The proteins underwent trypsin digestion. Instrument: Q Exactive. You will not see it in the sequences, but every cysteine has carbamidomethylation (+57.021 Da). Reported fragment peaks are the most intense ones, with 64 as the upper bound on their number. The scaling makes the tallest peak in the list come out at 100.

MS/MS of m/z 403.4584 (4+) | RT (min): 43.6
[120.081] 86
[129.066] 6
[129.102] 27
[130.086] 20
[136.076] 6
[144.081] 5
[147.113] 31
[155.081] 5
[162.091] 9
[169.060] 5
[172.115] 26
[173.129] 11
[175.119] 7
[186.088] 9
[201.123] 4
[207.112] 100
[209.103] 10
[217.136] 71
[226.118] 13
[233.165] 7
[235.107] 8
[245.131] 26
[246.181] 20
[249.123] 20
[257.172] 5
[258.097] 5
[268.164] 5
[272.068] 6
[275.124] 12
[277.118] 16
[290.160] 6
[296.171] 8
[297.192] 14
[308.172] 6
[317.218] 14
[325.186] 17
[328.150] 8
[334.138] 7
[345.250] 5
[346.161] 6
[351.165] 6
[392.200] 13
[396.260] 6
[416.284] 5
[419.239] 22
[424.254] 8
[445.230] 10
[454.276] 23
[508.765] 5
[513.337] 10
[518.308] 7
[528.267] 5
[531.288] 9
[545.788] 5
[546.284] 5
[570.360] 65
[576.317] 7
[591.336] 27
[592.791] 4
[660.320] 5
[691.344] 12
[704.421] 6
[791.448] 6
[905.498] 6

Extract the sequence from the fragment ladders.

The uncharged mass of the precursor at m/z 403.4584 (4+) is 1609.804 Da.

Reading the y ions from the C-terminus, with water plus a proton (19.018) as the start:
y1 147.113: +128.095 = K
y2 246.181: +99.068 = V
y3 317.218: +71.037 = A
y4 454.276: +137.058 = H
y5 591.336: +137.060 = H
y6 704.421: +113.085 = L/I
y7 791.448: +87.027 = S
y8 905.498: +114.050 = N
From the end of the y ladder to the whole peptide (MH+): 705.31 = residues left unassigned

From the N-terminus, the b series, with one proton (1.007) as its origin:
b2 245.131: +244.124 = a gap, perhaps F + P, or L/I + M
b3 392.200: +147.069 = F

Across the two ladders, b 392.200 to the complement of y 905.498: 314.12 = a gap, perhaps Q + W

Reading, N- to C-terminus: <gap 244.124>F<gap 314.12>NSLHHAVK (unresolved stretches are given as masses). Mass does not tell L from I, so L stands for either.

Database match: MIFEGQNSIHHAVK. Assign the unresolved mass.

- MI: calculated 244.125, observed 244.124
- EGQ: calculated 314.123, observed 314.12
The whole peptide comes to 1609.803 Da, against 1609.804 measured.

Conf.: 99%
Peaks accounted for: 147.11: y1, 246.18: y2, 317.22: y3, 454.28: y4, 591.34: y5, 296.17: y5++, 704.42: y6, 791.45: y7, 905.50: y8, 545.79: y10++, 245.13: b2, 392.20: b3, 129.10: y1-H2O, 130.09: y1-NH3, 508.77: y9-NH3++, 217.14: a2, 308.17: internal-HAV, 334.14: internal-FEG, 346.16: internal-HHA, 445.23: internal-HHAV, 120.08: imm F
Looks chimeric with: SFGPAVVK (2+, m/z 402.73): 235.11: b2, 345.25: y3, 416.28: y4, 513.34: y5, 570.36: y6